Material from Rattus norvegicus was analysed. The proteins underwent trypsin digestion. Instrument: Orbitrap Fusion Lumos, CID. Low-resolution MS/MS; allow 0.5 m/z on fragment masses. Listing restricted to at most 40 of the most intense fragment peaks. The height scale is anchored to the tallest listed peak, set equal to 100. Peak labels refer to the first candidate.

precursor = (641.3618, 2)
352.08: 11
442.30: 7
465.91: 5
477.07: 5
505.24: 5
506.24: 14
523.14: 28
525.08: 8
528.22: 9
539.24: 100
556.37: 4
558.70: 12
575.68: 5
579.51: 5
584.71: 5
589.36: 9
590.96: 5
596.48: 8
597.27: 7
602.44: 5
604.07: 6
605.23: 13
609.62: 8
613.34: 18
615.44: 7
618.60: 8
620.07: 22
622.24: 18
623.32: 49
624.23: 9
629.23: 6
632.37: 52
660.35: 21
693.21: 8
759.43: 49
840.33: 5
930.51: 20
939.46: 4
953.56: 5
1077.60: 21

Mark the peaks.
y2 = 352.08 | y4 = 523.14 | y5 = 622.24 | y6 = 693.21 | y7 = 840.33 | y8 = 939.46 | b2 = 442.30 | b3 = 589.36 | b4 = 660.35 | b5 = 759.43 | b7 = 930.51 | b8 = 1077.60 | y4-H2O = 505.24 | y4-NH3 = 506.24 | y5-NH3 = 605.23 | precursor-H2O^2+ = 632.37

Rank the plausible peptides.
(tmt)-IVFAVGNFW
ID confidence: high, 99%
Runners-up: nothing close

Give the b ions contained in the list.
b2, b3, b4, b5, b7 and b8.